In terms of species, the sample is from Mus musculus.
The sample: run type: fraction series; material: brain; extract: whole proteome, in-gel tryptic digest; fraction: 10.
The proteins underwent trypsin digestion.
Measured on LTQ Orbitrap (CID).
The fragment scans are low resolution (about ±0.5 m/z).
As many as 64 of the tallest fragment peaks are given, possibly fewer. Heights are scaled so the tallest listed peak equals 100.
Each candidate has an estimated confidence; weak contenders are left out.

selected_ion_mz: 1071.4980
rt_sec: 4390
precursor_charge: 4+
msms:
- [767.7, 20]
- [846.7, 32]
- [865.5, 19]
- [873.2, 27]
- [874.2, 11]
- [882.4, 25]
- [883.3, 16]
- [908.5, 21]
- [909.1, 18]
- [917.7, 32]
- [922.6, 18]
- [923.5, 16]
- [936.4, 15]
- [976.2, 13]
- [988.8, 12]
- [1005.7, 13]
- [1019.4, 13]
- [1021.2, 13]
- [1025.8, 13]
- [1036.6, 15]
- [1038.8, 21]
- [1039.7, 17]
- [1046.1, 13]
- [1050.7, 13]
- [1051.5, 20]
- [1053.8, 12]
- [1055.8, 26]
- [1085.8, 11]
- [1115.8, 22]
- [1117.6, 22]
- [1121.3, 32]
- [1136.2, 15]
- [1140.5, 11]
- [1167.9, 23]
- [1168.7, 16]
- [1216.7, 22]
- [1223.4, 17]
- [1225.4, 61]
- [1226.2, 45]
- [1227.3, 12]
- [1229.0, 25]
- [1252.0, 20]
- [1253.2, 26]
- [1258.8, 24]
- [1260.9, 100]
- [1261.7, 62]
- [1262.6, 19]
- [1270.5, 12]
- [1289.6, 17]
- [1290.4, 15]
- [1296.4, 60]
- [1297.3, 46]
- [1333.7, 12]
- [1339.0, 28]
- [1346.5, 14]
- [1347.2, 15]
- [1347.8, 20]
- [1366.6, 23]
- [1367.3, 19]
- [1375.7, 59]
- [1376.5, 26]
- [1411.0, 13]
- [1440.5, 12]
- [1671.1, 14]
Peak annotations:
y20(2+)	1117.6
y22(2+) +DT	1225.4
y23(2+) +A	1260.9
y25(2+) +TA	1347.2
y26(2+) +G	1375.7
y31(3+)	1121.3
b8	922.6
b15(2+)	846.7
b19(2+)	1025.8
y26(3+) or b17(2+)	917.7
y36(3+) or y24(2+)	1296.4
Interpretation: IHFISPNIYC(cam)C(cam)GAGTAADTDM(ox)TTQLISSN(deam)LELHSLTTGR
P(correct): 40%
Other contenders: IHFISPNIYC(cam)C(cam)GAGTAADTDM(ox)TTQ(deam)LISSNLELHSLTTGR [15%]; something else [45%]
Neutral mass: 4281.963 Da